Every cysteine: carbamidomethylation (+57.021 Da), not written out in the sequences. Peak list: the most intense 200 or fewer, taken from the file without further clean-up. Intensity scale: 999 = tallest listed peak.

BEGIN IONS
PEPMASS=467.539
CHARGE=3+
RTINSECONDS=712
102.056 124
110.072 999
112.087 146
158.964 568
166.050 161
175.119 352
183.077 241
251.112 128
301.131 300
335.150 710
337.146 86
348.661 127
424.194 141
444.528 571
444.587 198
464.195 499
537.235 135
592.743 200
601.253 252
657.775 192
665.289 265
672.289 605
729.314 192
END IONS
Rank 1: AQEERDAHECR [good, 95%]
Modifications: only the fixed ones | Chemical formula: C53H85N21O22S | Calculated mass: 1399.5899 Da
Ion assignments:
102.056,Imm-E
110.072,Imm-H
112.087,Imm-R-NH3
175.119,y1+
183.077,b2-NH3+
301.131,y4++
335.150,y2+
464.195,y3+
592.743,y9-NH3++
601.253,y4+
665.289,y10++
672.289,y5+
729.314,b6+

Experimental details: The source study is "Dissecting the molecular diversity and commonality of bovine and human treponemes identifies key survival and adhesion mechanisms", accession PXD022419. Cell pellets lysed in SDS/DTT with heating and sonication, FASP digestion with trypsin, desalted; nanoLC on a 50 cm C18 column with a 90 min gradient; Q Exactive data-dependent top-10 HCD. The sample was digested using trypsin. Source instrument: Q Exactive.